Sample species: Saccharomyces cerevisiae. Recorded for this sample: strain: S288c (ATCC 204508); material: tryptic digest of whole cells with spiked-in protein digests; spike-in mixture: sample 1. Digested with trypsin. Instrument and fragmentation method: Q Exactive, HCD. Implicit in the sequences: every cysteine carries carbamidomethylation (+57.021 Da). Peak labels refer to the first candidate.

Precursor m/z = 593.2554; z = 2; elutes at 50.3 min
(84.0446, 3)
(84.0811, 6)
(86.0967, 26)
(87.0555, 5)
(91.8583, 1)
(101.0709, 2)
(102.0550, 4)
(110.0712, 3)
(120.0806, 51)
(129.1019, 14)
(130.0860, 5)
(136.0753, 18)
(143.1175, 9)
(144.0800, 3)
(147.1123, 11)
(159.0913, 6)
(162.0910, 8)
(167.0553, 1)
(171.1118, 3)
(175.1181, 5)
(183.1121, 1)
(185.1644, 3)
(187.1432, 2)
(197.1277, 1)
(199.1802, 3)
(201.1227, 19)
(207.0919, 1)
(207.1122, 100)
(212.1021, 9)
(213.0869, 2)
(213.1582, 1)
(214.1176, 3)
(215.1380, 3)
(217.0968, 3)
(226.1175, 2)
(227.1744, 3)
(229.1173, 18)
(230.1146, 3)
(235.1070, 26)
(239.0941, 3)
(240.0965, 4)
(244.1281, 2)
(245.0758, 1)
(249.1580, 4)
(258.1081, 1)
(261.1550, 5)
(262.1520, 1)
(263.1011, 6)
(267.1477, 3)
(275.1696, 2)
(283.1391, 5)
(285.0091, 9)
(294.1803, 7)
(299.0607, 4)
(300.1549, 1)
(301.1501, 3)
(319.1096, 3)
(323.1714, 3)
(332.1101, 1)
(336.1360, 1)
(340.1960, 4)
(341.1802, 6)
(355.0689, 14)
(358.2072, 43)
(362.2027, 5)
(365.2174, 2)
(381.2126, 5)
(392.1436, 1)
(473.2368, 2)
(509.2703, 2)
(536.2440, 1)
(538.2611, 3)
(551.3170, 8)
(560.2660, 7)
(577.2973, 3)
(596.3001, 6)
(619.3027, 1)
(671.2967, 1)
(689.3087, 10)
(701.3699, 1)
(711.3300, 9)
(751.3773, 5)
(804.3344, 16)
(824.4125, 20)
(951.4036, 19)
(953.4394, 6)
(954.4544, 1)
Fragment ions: y(1) = 147.1123 | y(2) = 261.1550 | y(3) = 358.2072 | y(4) = 473.2368 | y(5) = 560.2660 | y(6) = 689.3087 | y(7) = 804.3344 | y(8) = 951.4036 | b(2) = 235.1070 | y(1)-H2O = 129.1019 | y(1)-NH3 = 130.0860 | y(2)-NH3 = 244.1281 | y(3)-H2O = 340.1960 | y(3)-NH3 = 341.1802 | y(6)-H2O = 671.2967 | b(2)-H2O = 217.0968 | a(2) = 207.1122 | int. PN = 212.1021 | int. DP = 213.0869 | int. DE = 245.0758 | int. FD = 263.1011 | int. DES = 332.1101 | int. FDE = 392.1436 | imm(E-H2O) = 84.0446 | imm(K-NH3) = 84.0811 | imm(N) = 87.0555 | imm(E) = 102.0550 | imm(F) = 120.0806
Match: SFFDESDPNK
Confidence: 99%
PTMs: none
Monoisotopic mass: 1184.4986 Da
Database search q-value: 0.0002
Protein: ER-derived vesicles protein ERV41 (ERV41, Q04651)
Protein positions: 144-153
Protein's organism: Saccharomyces cerevisiae